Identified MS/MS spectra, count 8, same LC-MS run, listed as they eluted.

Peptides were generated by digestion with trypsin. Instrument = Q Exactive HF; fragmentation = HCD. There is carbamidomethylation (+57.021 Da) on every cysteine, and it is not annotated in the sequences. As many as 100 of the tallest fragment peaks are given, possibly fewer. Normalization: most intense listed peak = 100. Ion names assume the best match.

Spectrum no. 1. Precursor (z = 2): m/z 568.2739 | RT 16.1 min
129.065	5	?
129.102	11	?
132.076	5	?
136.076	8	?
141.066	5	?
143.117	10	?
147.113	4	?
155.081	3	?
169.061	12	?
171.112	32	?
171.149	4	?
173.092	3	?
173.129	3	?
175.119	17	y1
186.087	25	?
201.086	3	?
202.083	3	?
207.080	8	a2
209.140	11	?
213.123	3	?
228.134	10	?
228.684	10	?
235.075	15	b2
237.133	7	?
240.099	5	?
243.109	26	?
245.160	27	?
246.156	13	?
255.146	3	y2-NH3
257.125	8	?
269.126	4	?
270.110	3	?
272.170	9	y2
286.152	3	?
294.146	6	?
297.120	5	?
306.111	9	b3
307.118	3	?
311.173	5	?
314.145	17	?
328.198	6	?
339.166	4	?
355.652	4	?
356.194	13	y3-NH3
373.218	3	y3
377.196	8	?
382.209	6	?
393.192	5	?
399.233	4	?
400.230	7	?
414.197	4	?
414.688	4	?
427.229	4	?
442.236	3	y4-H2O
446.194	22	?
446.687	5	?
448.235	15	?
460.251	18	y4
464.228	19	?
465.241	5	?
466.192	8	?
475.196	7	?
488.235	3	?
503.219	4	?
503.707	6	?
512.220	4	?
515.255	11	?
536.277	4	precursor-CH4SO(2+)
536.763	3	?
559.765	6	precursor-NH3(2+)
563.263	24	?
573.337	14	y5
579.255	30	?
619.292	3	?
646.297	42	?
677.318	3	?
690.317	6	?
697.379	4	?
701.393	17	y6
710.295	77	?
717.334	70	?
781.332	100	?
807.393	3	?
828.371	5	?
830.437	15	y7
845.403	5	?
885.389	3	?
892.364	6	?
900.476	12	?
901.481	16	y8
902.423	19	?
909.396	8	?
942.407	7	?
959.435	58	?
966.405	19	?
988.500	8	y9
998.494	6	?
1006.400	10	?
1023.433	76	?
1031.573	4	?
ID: M(+15.99)SAEQISTPR
ID confidence: 90%
Monoisotopic mass: 1134.5339 Da

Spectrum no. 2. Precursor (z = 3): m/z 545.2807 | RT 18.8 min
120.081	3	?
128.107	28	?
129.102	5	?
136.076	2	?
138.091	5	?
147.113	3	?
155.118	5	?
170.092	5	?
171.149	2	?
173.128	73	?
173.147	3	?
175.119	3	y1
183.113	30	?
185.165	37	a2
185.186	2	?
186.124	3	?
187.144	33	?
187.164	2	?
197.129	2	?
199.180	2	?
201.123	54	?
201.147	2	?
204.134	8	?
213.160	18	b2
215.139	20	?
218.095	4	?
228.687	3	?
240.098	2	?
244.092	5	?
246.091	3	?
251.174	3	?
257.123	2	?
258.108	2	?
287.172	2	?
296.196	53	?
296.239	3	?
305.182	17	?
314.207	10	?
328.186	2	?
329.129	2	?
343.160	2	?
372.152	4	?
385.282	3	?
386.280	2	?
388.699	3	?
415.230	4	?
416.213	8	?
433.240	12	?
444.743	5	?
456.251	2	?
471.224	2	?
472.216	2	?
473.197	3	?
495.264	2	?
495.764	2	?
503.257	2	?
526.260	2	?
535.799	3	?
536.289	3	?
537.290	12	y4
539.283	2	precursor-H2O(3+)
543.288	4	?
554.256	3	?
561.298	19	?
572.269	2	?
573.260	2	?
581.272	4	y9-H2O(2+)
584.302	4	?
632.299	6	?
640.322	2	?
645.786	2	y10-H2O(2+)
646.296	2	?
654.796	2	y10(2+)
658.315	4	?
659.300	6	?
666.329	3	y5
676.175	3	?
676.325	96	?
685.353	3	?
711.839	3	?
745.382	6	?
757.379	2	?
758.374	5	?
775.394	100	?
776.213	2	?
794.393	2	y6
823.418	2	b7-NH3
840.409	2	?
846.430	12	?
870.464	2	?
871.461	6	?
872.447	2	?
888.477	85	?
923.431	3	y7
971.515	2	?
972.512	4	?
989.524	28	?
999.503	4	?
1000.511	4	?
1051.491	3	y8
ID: VLLEQQEQEPQHR
ID confidence: 90%
Monoisotopic mass: 1632.8220 Da

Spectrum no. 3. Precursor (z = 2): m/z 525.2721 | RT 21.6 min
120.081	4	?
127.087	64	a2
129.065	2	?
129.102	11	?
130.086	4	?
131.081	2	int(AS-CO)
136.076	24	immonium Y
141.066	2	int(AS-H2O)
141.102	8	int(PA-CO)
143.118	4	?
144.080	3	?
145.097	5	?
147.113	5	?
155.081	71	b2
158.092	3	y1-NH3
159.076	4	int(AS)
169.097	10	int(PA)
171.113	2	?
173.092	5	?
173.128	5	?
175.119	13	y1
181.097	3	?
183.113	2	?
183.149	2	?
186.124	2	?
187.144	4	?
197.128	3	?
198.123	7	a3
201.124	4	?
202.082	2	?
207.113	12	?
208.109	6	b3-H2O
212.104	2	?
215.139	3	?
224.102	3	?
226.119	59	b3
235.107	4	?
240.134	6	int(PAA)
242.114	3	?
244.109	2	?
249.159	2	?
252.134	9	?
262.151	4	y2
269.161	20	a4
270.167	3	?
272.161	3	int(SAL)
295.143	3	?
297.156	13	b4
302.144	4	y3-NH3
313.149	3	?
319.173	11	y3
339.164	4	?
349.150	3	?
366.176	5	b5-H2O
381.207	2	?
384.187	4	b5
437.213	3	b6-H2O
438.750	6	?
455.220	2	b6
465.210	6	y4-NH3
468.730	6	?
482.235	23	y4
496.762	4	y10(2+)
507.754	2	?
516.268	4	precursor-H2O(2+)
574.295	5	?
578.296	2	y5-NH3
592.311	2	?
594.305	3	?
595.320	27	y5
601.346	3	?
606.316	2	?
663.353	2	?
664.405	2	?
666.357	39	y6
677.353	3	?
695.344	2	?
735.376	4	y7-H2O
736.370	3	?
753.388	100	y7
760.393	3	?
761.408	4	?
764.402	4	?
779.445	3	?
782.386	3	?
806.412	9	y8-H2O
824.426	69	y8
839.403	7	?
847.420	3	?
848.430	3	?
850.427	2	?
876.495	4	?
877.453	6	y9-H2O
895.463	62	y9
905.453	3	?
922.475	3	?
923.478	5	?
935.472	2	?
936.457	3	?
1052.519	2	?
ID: GPAASALYGSR
ID confidence: 99%
Monoisotopic mass: 1048.5302 Da

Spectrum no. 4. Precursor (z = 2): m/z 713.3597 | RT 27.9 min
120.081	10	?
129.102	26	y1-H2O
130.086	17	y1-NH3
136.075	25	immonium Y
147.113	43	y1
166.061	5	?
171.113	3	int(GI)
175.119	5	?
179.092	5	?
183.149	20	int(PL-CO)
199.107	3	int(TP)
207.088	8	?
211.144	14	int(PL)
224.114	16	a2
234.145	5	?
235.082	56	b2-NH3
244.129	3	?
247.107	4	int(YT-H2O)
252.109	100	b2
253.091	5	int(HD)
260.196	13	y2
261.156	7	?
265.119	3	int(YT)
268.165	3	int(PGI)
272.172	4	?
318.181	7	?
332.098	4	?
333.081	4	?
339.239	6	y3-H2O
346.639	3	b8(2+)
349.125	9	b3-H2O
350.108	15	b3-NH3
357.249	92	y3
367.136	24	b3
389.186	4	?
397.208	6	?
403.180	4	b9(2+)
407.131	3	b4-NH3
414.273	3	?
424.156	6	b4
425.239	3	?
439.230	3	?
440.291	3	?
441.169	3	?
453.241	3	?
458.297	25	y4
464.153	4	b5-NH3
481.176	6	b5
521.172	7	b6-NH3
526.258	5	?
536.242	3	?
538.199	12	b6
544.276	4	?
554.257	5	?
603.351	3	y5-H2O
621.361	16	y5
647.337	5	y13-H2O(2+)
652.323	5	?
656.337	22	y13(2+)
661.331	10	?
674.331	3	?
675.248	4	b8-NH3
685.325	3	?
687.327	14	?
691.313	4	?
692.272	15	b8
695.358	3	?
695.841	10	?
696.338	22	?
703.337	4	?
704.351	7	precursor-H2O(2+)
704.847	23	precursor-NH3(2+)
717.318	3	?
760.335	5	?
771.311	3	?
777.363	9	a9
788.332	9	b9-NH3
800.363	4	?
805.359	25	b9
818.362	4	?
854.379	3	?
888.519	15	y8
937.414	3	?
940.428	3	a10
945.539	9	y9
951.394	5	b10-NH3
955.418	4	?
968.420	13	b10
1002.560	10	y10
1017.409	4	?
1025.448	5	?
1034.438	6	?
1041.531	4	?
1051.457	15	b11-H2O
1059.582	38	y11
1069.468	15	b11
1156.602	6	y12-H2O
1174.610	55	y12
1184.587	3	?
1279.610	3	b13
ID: NHDGGGPGIYTPLK
ID confidence: 99%
Monoisotopic mass: 1424.7048 Da

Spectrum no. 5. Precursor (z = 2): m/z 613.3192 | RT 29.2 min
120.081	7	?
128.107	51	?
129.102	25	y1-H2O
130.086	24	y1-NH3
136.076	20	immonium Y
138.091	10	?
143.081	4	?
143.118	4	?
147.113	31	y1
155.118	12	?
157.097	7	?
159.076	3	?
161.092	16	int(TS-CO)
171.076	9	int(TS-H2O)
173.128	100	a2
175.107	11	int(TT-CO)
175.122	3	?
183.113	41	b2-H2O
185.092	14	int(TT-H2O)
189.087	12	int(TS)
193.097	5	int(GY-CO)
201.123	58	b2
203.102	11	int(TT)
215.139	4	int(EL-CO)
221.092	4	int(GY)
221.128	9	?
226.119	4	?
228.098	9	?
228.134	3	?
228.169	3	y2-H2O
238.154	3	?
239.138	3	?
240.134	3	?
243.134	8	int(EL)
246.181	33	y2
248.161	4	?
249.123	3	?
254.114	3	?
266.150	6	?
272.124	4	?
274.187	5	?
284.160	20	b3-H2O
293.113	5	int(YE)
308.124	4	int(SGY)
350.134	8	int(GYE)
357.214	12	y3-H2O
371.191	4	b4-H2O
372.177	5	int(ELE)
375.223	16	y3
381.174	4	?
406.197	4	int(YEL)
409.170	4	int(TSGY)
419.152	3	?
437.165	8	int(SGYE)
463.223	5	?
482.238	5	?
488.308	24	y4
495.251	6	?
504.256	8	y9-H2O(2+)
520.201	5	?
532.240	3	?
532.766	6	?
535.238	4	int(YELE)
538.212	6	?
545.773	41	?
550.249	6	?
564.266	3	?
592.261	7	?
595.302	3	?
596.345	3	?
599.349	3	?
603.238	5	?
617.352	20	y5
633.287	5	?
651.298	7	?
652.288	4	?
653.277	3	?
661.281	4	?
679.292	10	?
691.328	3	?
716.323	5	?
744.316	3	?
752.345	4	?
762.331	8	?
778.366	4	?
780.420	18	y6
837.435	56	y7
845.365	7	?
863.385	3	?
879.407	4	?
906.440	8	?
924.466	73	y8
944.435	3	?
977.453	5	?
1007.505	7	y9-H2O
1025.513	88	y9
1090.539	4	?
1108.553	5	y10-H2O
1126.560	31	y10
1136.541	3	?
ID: VTTSGYELEVK
ID confidence: 99%
Monoisotopic mass: 1224.6238 Da

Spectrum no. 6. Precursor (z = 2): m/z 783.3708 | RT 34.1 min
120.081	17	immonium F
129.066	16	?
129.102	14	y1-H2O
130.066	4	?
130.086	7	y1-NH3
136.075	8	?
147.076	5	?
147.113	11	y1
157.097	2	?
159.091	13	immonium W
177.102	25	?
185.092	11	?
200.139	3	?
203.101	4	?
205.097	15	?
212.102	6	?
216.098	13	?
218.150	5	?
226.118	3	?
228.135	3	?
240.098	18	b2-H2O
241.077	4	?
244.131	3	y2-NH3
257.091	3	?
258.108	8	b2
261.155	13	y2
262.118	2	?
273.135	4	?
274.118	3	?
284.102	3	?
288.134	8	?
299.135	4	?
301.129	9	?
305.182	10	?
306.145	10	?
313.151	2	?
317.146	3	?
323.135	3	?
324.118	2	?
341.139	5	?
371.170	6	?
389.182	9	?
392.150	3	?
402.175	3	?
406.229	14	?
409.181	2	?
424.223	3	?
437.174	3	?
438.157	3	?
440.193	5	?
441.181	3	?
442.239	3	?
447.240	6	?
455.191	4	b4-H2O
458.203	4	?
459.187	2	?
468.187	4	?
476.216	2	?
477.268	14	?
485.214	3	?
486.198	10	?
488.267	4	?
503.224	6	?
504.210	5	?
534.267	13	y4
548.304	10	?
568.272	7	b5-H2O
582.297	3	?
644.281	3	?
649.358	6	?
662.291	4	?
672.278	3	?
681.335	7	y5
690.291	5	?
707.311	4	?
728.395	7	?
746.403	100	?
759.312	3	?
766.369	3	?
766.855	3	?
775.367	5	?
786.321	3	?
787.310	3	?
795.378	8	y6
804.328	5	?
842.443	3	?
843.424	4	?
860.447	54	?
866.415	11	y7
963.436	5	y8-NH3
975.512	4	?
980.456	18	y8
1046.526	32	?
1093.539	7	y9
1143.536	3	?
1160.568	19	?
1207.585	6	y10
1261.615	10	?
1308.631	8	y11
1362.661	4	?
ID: EQTNLNANFSWNK
ID confidence: 99%
Monoisotopic mass: 1564.7270 Da

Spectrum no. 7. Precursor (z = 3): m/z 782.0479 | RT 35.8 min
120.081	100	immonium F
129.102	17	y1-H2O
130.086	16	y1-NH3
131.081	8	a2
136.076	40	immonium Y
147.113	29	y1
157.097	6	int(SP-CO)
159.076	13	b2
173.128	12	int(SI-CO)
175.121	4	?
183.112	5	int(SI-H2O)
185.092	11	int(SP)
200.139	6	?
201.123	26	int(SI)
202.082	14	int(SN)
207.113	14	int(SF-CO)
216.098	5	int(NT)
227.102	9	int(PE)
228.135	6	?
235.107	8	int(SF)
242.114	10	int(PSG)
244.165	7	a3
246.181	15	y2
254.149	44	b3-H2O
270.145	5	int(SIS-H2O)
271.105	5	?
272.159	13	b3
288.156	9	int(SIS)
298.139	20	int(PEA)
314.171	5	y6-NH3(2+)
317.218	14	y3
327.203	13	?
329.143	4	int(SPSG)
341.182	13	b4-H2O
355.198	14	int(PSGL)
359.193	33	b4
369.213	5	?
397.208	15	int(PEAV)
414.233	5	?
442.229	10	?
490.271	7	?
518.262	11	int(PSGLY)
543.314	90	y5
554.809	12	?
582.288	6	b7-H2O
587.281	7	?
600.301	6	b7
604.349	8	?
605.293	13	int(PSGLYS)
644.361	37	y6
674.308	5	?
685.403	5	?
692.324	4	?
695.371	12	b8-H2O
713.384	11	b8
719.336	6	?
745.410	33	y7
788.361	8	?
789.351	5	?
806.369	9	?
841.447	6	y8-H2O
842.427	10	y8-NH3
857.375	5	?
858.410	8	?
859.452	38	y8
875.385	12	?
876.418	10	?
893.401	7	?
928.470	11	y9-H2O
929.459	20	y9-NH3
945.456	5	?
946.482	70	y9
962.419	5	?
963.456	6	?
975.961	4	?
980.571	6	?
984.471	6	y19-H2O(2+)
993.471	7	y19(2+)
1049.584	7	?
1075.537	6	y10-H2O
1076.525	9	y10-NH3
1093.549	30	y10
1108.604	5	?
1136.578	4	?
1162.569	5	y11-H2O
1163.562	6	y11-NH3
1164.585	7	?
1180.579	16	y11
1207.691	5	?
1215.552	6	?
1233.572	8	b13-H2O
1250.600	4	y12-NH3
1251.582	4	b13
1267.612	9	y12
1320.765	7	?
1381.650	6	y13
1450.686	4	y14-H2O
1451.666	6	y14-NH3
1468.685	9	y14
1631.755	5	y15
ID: ASISPSGLYSNSSFSNTTPEAVK
ID confidence: 99%
Monoisotopic mass: 2343.1230 Da

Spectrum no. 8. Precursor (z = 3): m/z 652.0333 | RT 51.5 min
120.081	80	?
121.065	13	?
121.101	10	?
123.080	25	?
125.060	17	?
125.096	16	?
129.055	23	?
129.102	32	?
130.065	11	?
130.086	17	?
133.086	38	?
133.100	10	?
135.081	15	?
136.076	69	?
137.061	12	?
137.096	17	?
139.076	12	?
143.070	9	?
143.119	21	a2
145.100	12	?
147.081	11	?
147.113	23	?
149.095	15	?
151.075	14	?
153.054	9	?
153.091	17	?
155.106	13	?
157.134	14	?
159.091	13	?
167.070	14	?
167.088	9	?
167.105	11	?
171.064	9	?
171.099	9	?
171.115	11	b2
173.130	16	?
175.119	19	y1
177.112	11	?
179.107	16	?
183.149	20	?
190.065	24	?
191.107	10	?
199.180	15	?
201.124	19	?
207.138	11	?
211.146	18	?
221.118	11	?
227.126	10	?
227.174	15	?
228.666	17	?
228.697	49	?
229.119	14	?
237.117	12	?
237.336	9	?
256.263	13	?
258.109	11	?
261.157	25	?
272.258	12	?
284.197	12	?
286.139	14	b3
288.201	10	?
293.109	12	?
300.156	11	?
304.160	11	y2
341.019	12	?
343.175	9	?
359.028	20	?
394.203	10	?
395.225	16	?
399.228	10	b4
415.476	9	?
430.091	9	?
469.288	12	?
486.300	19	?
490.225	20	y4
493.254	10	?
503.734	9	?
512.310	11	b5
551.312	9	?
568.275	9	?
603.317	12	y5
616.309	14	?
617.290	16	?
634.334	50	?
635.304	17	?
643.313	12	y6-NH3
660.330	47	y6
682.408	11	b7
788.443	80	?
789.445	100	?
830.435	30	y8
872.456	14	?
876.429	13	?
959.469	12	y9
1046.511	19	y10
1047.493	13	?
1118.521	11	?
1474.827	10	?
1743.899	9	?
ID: VADILLGLLSEGLGLGEER
ID confidence: 90%
Monoisotopic mass: 1953.0783 Da